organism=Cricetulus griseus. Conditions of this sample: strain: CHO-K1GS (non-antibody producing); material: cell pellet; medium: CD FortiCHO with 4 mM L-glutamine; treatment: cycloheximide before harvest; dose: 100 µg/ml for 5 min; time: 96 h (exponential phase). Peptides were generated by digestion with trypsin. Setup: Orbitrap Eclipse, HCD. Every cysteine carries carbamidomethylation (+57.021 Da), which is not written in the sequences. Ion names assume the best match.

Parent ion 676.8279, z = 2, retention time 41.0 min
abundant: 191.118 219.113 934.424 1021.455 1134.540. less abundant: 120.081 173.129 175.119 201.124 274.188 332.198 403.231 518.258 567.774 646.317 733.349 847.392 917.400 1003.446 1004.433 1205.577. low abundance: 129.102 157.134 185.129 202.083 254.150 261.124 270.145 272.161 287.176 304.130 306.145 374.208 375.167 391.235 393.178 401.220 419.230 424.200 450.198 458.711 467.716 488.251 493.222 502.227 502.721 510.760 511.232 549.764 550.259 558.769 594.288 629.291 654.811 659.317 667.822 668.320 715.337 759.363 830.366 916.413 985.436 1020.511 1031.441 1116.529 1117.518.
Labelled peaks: 175.119 [y(1) +R] | 274.188 [y(2) +V] | 403.231 [y(3) +E] | 518.258 [y(4) +D] | 646.317 [y(5) +Q] | 733.349 [y(6) +S] | 847.392 [y(7) +N] | 424.200 [y(7)^2] | 934.424 [y(8) +S] | 467.716 [y(8)^2] | 1021.455 [y(9) +S] | 511.232 [y(9)^2] | 1134.540 [y(10) +L] | 567.774 [y(10)^2] | 1205.577 [y(11) +A] | 219.113 [b(2) +FA] | 332.198 [b(3) +L] | 419.230 [b(4) +S] | 629.291 [y(5)-17] | 715.337 [y(6)-18] | 830.366 [y(7)-17] | 916.413 [y(8)-18] | 917.400 [y(8)-17] | 458.711 [y(8)-18^2] | 1003.446 [y(9)-18] | 1004.433 [y(9)-17] | 502.227 [y(9)-18^2] | 502.721 [y(9)-17^2] | 1116.529 [y(10)-18] | 1117.518 [y(10)-17] | 558.769 [y(10)-18^2] | 594.288 [y(11)-18^2] | 401.220 [b(4)-18] | 488.251 [b(5)-18] | 191.118 [a(2)] | 391.235 [a(4)] | 667.822 [prec-18^2] | 668.320 [prec-17^2] | 157.134 [AL-28 internal] | 173.129 [LS-28 internal] | 185.129 [AL internal] | 201.124 [LS internal] | 202.083 [SN internal] | 254.150 [ALS-18 internal] | 272.161 [ALS internal] | 120.081 [F immonium]
ID: FALSSNSQDEVR
How sure: very high
Modified residues: none
Elemental formula: C56H89N17O22
Mass error: +3.3 ppm
Explained intensity: 93%
Cleavages seen: 11 of 11
Observed mass: 1351.641 Da
Residues the ladder does not order: none